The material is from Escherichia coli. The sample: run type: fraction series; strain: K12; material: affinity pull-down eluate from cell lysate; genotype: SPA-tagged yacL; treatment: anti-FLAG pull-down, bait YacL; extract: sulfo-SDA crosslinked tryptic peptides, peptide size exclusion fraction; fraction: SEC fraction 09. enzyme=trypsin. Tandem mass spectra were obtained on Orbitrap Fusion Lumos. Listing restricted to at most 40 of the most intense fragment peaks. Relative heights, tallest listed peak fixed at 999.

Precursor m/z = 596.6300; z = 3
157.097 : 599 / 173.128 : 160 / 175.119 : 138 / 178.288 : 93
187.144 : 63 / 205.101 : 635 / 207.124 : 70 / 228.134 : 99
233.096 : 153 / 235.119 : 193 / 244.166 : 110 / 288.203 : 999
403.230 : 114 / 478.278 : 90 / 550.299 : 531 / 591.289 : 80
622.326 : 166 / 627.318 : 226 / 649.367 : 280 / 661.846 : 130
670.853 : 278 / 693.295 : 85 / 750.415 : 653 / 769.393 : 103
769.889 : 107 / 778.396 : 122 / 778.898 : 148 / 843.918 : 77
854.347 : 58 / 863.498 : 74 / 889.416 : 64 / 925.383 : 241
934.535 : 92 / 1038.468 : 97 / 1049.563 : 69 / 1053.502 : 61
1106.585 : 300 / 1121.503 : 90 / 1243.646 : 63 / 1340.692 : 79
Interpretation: TMNTPHGDAITVFDLR
Confidence: very high, 99%
Molecular formula: C77H122N22O25S | Bonds covered: 14 of 15 | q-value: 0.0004 | Protein: S-ribosylhomocysteine lyase (luxS, Q8X902) | Protein positions: 24-39 | Observed mass: 1786.868 Da
What each peak is: y1 175.119 | a2 205.101 | int PH-CO 207.124 | b2 233.096 | int PH 235.119 | y2 288.203 | y3 403.230 | y4 550.299 | int PHGDAI 591.289 | y11 2+ 622.326 | y5 649.367 | y12-H2O 2+ 661.846 | y12 2+ 670.853 | y6 750.415 | y14-H2O 2+ 769.393 | y14-NH3 2+ 769.889 | y14 2+ 778.396 | y14 2+ iso1 778.898 | y15 2+ 843.918 | b8 854.347 | y7 863.498 | b9 925.383 | y8 934.535 | b10 1038.468 | y9 1049.563 | y10 1106.585 | b11-H2O 1121.503 | y11 1243.646 | y12 1340.692